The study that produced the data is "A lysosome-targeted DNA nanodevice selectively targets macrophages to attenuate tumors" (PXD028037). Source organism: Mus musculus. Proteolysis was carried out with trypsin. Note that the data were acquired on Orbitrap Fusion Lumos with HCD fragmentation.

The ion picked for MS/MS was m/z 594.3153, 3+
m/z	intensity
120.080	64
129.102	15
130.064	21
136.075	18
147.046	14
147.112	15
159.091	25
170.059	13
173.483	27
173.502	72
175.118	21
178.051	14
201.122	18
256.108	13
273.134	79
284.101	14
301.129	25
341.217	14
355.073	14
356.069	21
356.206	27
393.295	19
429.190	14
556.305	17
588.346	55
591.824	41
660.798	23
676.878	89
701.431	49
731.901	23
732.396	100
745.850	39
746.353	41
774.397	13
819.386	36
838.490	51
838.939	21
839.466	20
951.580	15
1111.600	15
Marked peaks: imm W (159.09), y1 (175.12), a2 (273.13), b2-NH3 (284.10), b2 (301.13), b3 (429.19), y9^2 (556.31), y5 (588.35), y10^2 (591.82), y12^2 (676.88), y6 (701.43), y13-H2O^2 (731.90), y13-NH3^2 (732.40), y7 (838.49), y8 (951.58), y9 (1111.60)
Candidates:
#1 NWQGLAC[+57.0215]LHIATLQR - 99%
Monoisotopic mass: 1779.9203 Da
Precursor mass error: +2.1 ppm
Explained intensity: 52%
Backbone bonds with an ion: 9 of 14
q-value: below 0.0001
Protein: NF-kappa-B inhibitor epsilon (Nfkbie, O54910)
Protein positions: 231-245
Measured neutral mass: 1779.924 Da
Order not fixed by the main ion series: N1-W2, G4-L5, A11-Q14